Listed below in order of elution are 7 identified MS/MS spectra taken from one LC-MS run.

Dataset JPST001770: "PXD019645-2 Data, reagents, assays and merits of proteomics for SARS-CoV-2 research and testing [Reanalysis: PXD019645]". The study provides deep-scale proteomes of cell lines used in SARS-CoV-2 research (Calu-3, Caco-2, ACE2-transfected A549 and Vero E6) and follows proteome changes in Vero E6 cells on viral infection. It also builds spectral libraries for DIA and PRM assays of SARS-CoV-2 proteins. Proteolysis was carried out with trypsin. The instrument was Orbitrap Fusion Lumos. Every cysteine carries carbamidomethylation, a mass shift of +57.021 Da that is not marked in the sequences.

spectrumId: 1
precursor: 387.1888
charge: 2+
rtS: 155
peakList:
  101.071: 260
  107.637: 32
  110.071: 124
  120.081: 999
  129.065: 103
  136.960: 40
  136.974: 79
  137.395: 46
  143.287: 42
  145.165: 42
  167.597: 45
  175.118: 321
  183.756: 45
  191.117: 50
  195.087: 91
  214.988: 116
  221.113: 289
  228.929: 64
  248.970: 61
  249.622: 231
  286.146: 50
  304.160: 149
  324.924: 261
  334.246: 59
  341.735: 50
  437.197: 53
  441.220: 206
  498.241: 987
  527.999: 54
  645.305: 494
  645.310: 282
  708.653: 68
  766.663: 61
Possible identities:
1. GAFGHER (confidence 99%)
Matched intensity: 65% | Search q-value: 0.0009 | Stretches of unproven order: G1-A2
Assigned peaks: 101.071 = a2 | 110.071 = H immonium | 120.081 = F immonium | 129.065 = b2 | 175.118 = y1 | 195.087 = internal GH | 249.622 = y4^2+ | 286.146 = y2-H2O | 304.160 = y2 | 441.220 = y3 | 498.241 = y4 | 645.310 = y5

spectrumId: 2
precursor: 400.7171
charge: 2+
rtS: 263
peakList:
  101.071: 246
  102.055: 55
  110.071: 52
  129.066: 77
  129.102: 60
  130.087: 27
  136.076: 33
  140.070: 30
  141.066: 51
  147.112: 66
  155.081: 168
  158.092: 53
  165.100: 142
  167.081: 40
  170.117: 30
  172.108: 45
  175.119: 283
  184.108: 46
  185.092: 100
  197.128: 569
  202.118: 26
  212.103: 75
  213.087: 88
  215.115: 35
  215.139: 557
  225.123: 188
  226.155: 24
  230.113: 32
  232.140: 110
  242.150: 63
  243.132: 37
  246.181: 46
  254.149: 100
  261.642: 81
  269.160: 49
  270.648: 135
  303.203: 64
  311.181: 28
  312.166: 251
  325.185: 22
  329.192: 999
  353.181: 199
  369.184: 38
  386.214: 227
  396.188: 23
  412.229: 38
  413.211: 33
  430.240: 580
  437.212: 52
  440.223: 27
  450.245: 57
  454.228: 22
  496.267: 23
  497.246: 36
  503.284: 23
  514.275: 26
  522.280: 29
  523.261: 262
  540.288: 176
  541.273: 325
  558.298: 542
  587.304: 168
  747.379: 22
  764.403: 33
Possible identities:
1. ELQTPGR (confidence 99%)
Matched intensity: 65% | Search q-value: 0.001 | Stretches of unproven order: E1-L2
Assigned peaks: 101.071 = Q immonium | 102.055 = a1 | 155.081 = internal PG | 158.092 = y1-NH3 | 175.119 = y1 | 202.118 = internal QT-CO | 212.103 = internal QT-H2O | 215.115 = y2-NH3 | 215.139 = a2 | 225.123 = b2-H2O | 230.113 = internal QT | 232.140 = y2 | 242.150 = internal LQ | 243.132 = b2 | 270.648 = y5-H2O^2+ | 311.181 = y3-H2O | 312.166 = y3-NH3 | 329.192 = y3 | 353.181 = b3-H2O | 412.229 = y4-H2O | 413.211 = y4-NH3 | 430.240 = y4 | 454.228 = b4-H2O | 540.288 = y5-H2O | 541.273 = y5-NH3 | 558.298 = y5

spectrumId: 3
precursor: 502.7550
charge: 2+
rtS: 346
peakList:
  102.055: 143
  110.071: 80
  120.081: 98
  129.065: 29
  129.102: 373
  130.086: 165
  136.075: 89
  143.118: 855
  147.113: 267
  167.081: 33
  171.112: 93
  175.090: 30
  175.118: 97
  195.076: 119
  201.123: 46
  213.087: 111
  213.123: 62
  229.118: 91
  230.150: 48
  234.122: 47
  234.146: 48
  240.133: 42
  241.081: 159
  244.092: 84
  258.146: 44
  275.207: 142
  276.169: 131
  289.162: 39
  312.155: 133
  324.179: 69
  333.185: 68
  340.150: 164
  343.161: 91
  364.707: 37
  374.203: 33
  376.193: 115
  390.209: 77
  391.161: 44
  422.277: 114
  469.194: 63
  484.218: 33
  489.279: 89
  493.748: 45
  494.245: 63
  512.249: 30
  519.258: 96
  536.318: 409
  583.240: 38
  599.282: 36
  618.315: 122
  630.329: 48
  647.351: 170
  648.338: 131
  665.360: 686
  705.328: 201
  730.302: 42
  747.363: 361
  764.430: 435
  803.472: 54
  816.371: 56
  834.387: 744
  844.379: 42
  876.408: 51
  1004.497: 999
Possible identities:
1. (-17.03)-QEVENFKK (confidence 99%)
Matched intensity: 56% | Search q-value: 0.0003 | Stretches of unproven order: Q1-E2
Assigned peaks: 102.055 = E immonium | 120.081 = F immonium | 129.102 = y1-H2O | 130.086 = y1-NH3 | 147.113 = y1 | 213.087 = a2 | 241.081 = b2 | 275.207 = y2 | 312.155 = a3 | 324.179 = y5-H2O^2+ | 333.185 = y5^2+ | 340.150 = b3 | 343.161 = internal VEN | 374.203 = y6-NH3^2+ | 391.161 = internal ENF | 422.277 = y3 | 469.194 = b4 | 493.748 = precursor-H2O^2+ | 494.245 = precursor-NH3^2+ | 519.258 = internal ENFK | 536.318 = y4 | 583.240 = b5 | 647.351 = y5-H2O | 648.338 = y5-NH3 | 665.360 = y5 | 730.302 = b6 | 764.430 = y6 | 1004.497 = precursor

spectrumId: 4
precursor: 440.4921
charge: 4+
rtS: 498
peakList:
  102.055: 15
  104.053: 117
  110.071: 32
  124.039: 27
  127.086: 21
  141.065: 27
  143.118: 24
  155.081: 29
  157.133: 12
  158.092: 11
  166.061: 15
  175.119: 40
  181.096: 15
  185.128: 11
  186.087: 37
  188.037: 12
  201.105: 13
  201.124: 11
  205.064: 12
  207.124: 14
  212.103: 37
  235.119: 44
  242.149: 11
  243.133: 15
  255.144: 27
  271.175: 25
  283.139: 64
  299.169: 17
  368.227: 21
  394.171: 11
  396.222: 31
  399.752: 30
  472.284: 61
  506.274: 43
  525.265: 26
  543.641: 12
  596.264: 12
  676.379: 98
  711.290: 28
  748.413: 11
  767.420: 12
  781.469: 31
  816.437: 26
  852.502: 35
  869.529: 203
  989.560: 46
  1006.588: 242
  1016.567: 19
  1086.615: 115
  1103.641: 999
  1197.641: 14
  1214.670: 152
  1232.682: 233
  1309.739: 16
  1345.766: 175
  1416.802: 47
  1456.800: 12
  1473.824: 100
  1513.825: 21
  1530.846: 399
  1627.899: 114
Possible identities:
1. MPGGALEPHAGLRPLSR (confidence 99%)
Matched intensity: 88% | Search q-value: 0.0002 | Stretches of unproven order: G11-R13, P14-S16
Assigned peaks: 102.055 = E immonium | 104.053 = M immonium | 110.071 = H immonium | 127.086 = internal PG-CO | 155.081 = internal PG | 157.133 = internal AL-CO | 158.092 = y1-NH3 | 175.119 = y1 | 185.128 = internal AL | 186.087 = internal GGA | 201.105 = a2 | 201.124 = internal LS | 207.124 = internal PH-CO | 212.103 = internal PGG | 235.119 = internal PH | 242.149 = internal GAL | 243.133 = internal LE | 283.139 = internal PGGA | 299.169 = internal GGAL | 396.222 = internal PGGAL | 399.752 = y7^2+ | 472.284 = y4 | 525.265 = internal PGGALE | 781.469 = y7-NH3 | 852.502 = y8-NH3 | 869.529 = y8 | 989.560 = y9-NH3 | 1006.588 = y9 | 1086.615 = y10-NH3 | 1103.641 = y10 | 1214.670 = y11-H2O | 1232.682 = y11 | 1345.766 = y12 | 1416.802 = y13 | 1456.800 = y14-NH3 | 1473.824 = y14 | 1513.825 = y15-NH3 | 1530.846 = y15 | 1627.899 = y16

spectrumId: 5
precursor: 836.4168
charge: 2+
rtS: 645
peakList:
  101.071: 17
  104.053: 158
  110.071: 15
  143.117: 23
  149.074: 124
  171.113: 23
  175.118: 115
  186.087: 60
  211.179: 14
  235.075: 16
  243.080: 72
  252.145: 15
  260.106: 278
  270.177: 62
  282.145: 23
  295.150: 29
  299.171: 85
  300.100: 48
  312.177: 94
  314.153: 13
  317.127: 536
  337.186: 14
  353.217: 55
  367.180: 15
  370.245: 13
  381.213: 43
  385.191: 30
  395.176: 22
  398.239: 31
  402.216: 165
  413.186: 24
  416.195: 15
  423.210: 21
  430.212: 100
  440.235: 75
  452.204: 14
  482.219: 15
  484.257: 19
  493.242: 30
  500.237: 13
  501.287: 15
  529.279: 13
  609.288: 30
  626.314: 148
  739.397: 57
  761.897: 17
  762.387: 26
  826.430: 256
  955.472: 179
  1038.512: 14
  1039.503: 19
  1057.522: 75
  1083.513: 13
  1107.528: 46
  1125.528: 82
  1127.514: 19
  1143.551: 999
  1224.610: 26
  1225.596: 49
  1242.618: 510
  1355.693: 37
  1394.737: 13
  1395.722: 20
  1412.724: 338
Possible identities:
1. MQGLVSTESLWQHR (confidence 99%)
Matched intensity: 85% | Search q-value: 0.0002 | Stretches of unproven order: M1-Q2, S6-T7
Assigned peaks: 101.071 = Q immonium | 104.053 = M immonium | 110.071 = H immonium | 143.117 = internal GL-CO | 171.113 = internal GL | 175.118 = y1 | 186.087 = internal QG | 243.080 = b2-NH3 | 260.106 = b2 | 295.150 = y2-NH3 | 299.171 = internal QGL | 300.100 = b3-NH3 | 312.177 = y2 | 317.127 = b3 | 398.239 = internal QGLV | 402.216 = a4 | 413.186 = b4-NH3 | 423.210 = y3-NH3 | 430.212 = b4 | 440.235 = y3 | 452.204 = internal WQH | 501.287 = a5 | 529.279 = b5 | 609.288 = y4-NH3 | 626.314 = y4 | 739.397 = y5 | 761.897 = y13-H2O^2+ | 762.387 = y13-NH3^2+ | 826.430 = y6 | 955.472 = y7 | 1038.512 = y8-H2O | 1143.551 = y9 | 1224.610 = y10-H2O | 1225.596 = y10-NH3 | 1242.618 = y10 | 1355.693 = y11 | 1412.724 = y12

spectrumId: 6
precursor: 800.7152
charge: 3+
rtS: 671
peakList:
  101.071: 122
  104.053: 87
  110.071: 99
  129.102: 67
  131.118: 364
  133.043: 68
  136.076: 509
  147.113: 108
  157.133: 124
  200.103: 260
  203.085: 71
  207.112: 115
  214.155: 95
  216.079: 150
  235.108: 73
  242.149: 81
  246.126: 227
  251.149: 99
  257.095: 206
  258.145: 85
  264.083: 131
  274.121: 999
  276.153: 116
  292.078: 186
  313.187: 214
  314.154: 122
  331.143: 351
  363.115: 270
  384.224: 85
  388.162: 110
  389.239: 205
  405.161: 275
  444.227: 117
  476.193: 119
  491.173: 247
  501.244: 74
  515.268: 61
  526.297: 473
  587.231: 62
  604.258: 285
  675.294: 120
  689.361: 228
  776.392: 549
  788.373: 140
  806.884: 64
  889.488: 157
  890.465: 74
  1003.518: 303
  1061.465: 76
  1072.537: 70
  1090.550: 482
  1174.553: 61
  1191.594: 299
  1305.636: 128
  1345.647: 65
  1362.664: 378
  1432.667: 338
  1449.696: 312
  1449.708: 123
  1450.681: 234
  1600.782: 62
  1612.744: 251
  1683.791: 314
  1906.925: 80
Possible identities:
1. ICMAQIAYSGNTSNLSYHLEK (confidence 99%)
Matched intensity: 84% | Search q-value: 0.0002 | Stretches of unproven order: I1-C2, N14-L15
Assigned peaks: 101.071 = Q immonium | 104.053 = M immonium | 110.071 = H immonium | 129.102 = y1-H2O | 133.043 = C(cam) immonium | 136.076 = Y immonium | 147.113 = y1 | 200.103 = internal AQ | 203.085 = internal MA | 207.112 = internal AY-CO | 214.155 = internal QI-CO | 235.108 = internal AY | 242.149 = internal QI | 246.126 = a2 | 251.149 = internal HL | 258.145 = y2-H2O | 264.083 = internal CM-CO | 274.121 = b2 | 276.153 = y2 | 292.078 = internal CM | 313.187 = internal AQI | 331.143 = internal MAQ | 363.115 = internal CMA | 384.224 = internal AQIA | 388.162 = internal SYH | 389.239 = y3 | 405.161 = b3 | 444.227 = internal MAQI | 476.193 = b4 | 491.173 = internal CMAQ | 501.244 = internal LSYH | 526.297 = y4 | 587.231 = b5-NH3 | 604.258 = b5 | 689.361 = y5 | 776.392 = y6 | 788.373 = b7 | 806.884 = y14^2+ | 1003.518 = y8 | 1072.537 = y9-H2O | 1090.550 = y9 | 1191.594 = y10 | 1305.636 = y11 | 1345.647 = y12-NH3 | 1362.664 = y12 | 1432.667 = y13-NH3 | 1449.696 = y13 | 1612.744 = y14 | 1683.791 = y15 | 1906.925 = y17-H2O

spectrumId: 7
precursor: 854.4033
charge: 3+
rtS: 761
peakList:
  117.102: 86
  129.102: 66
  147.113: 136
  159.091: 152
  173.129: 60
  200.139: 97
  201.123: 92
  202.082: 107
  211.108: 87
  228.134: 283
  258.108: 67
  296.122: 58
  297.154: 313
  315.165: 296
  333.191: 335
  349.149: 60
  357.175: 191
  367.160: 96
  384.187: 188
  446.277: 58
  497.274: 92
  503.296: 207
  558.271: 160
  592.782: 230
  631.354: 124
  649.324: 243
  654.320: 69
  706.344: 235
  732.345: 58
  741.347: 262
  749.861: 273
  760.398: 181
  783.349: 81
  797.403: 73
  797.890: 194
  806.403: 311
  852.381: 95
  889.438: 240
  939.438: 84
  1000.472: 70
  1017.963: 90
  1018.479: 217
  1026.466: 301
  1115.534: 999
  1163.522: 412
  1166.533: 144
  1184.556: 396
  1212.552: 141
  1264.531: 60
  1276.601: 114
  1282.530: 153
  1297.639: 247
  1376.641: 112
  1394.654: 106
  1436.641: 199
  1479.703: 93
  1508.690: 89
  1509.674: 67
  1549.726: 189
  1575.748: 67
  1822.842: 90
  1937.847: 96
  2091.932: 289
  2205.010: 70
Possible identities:
1. VQELGPDCILCIHSTTSCFAPR (confidence 99%)
Matched intensity: 24% | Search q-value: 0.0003 | Stretches of unproven order: V1-Q2, C8-I9, T15-R22
Assigned peaks: 200.139 = a2 | 211.108 = b2-NH3 | 228.134 = b2 | 357.175 = b3 | 939.438 = y8 | 1017.963 = y17^2+ | 1026.466 = y9 | 1163.522 = y10 | 1276.601 = y11 | 1436.641 = y12 | 1549.726 = y13 | 1822.842 = y15 | 1937.847 = y16 | 2091.932 = y18 | 2205.010 = y19